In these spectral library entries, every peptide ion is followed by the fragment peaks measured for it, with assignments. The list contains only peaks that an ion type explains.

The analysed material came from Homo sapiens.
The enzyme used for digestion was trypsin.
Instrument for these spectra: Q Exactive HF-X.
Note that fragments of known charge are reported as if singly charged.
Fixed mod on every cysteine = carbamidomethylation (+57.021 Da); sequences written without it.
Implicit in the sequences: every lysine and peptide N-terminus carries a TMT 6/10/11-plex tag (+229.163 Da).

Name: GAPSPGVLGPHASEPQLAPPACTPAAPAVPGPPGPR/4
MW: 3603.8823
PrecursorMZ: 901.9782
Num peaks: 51
110.07 6 imm(H)
141.10 12 int AP-CO
169.10 33 int AP
195.11 10 int PP
226.12 13 int PQ
230.17 16 intact tag
240.13 13 int PAA
266.15 24 int APP
268.17 5 int LGP
287.19 4 b(1)+
329.13 6 int PAC
330.23 7 a(2)+
339.20 8 int PQL
358.23 18 b(2)+
408.22 6 int PAAPA
410.24 5 int PQLA
426.18 16 int PPAC
506.27 5 y(5)-NH3+
523.30 8 y(5)+
527.23 13 int PPACT
542.32 12 b(4)+
660.35 10 y(7)-NH3+
677.37 45 y(7)+
696.39 8 b(6)+
767.46 7 a(7)+
795.46 19 b(7)+
908.54 15 b(8)+
944.53 66 y(10)+
965.56 18 b(9)+
1015.57 10 y(11)+
1086.61 7 y(12)+
1171.68 15 a(11)+
1181.66 5 b(11)-H2O+
1183.66 60 y(13)+
1199.68 42 b(11)+
1242.72 9 a(12)+
1270.71 31 b(12)+
1284.71 8 y(14)+
1339.73 9 b(13)-H2O+
1357.75 28 b(13)+
1444.74 5 y(15)+
1458.79 14 a(14)+
1468.78 30 b(14)-H2O+
1486.79 92 b(14)+
1583.84 11 b(15)+
1612.83 8 y(17)+
1683.91 14 a(16)+
1711.90 100 b(16)+
1796.99 12 a(17)+
1824.99 29 b(17)+
1896.02 30 b(18)+
ID confidence: 99%

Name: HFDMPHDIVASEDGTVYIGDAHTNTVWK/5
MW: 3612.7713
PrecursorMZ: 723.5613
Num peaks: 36
102.06 7 imm(E)
110.07 28 imm(H)
120.08 12 imm(F)
136.08 42 imm(Y)
159.09 6 imm(W)
209.10 5 int AH
230.17 31 intact tag
350.15 7 int PHD
353.16 5 int HTN
376.28 31 y(1)+
381.15 5 int GDAH
545.33 4 y(2)-NH3+
562.36 40 y(2)+
629.33 23 b(3)+
661.43 7 y(3)+
760.37 18 b(4)+
762.48 6 y(4)+
876.52 7 y(5)+
966.48 6 a(6)+
977.56 12 y(6)+
994.48 12 b(6)+
1096.61 5 y(7)-H2O+
1109.51 100 b(7)+
1194.60 12 a(8)+
1222.59 41 b(8)+
1293.66 4 a(9)+
1321.66 28 b(9)+
1339.70 7 y(10)-H2O+
1357.71 10 y(10)+
1392.70 14 b(10)+
1461.72 11 b(11)-H2O+
1470.79 7 y(11)+
1633.86 10 y(12)+
1723.80 6 b(13)+
1780.82 4 b(14)+
1863.86 10 b(15)-H2O+
ID confidence: 99%

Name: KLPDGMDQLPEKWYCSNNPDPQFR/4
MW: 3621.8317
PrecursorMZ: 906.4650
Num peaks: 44
120.08 2 imm(F)
136.08 2 imm(Y)
175.12 11 y(1)+
213.09 3 int PD
226.12 7 int PQ
230.17 20 intact tag
244.09 2 int DQ
305.16 2 y(2)-NH3+
322.19 3 y(2)+
373.19 2 int PQF
530.27 6 y(4)-NH3+
547.30 100 y(4)+
559.43 6 a(1)+
584.36 4 int PEK
587.43 15 b(1)+
672.52 11 a(2)+
700.51 13 b(2)+
759.38 5 y(6)+
912.59 44 b(4)+
933.51 2 int PEKWY
969.62 6 b(5)+
1072.66 4 a(6)+
1100.66 5 b(6)+
1215.68 48 b(7)+
1234.53 3 y(10)+
1315.75 11 a(8)+
1325.73 2 b(8)-H2O+
1343.74 40 b(8)+
1397.59 3 y(11)+
1428.83 6 a(9)+
1456.83 16 b(9)+
1583.67 2 y(12)+
1940.94 2 y(13)+
2040.18 6 b(12)+
2150.01 2 y(15)-NH3+
2167.03 11 y(15)+
2226.26 4 b(13)+
2389.33 5 b(14)+
2711.26 2 y(20)+
2750.44 2 b(17)+
2864.48 2 b(18)+
3059.53 2 b(20)-NH3+
3076.56 3 b(20)+
3622.86 18 precursor+
ID confidence: 99%

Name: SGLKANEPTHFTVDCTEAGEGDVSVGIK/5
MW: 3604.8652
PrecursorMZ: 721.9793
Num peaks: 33
102.06 32 imm(E)
110.07 56 imm(H)
120.08 27 imm(F)
133.04 7 imm(C(cam))
159.11 10 int VS-CO
187.07 12 int GE
187.11 9 int VS
230.17 75 intact tag
376.28 69 y(1)+
489.36 33 y(2)+
546.38 100 y(3)+
645.45 16 y(4)+
678.90 12 b(9)++
679.40 7 b(9)++ 13C
732.48 24 y(5)+
1158.69 22 b(7)+
1260.71 41 y(11)+
1465.86 12 a(10)+
1493.85 36 b(10)+
1640.92 26 b(11)+
1723.96 24 b(12)-H2O+
1741.97 7 b(12)+
1823.02 16 b(13)-H2O+
1841.04 7 b(13)+
1938.04 7 b(14)-H2O+
1956.07 81 b(14)+
2199.14 22 b(16)-H2O+
2217.14 11 b(16)+
2328.18 16 b(17)-H2O+
2346.19 46 b(17)+
2417.23 17 b(18)+
2474.25 8 b(19)+
2775.34 11 b(22)+
ID confidence: 99%

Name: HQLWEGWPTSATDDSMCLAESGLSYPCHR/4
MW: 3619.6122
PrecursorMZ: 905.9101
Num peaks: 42
101.07 5 imm(Q)
104.05 14 imm(M)
110.07 13 imm(H)
133.04 11 imm(C(cam))
136.08 12 imm(Y)
159.09 100 imm(W)
171.11 12 int GL
175.12 34 y(1)+
181.10 7 int PT-H2O
199.11 8 int PT
230.17 40 intact tag
248.15 9 b(2)++
258.10 4 int PC
268.13 9 int PTS-H2O
286.14 4 int PTS
312.18 6 y(2)+
339.24 4 a(1)+
345.16 4 int CLA
367.23 22 b(1)+
373.15 5 int WEG
495.29 38 b(2)+
552.24 9 y(4)-NH3+
569.26 53 y(4)+
573.25 4 int PTSATD
580.38 12 a(3)+
608.37 55 b(3)+
732.33 13 y(5)+
766.46 12 a(4)+
794.45 25 b(4)+
819.36 23 y(6)+
923.50 33 b(5)+
932.44 4 y(7)+
980.52 70 b(6)+
989.46 16 y(8)+
1076.50 25 y(9)+
1138.60 24 a(7)+
1166.60 18 b(7)+
1205.54 17 y(10)+
1263.65 5 b(8)+
1276.58 22 y(11)+
1389.66 8 y(12)+
1549.69 9 y(13)+
ID confidence: 99%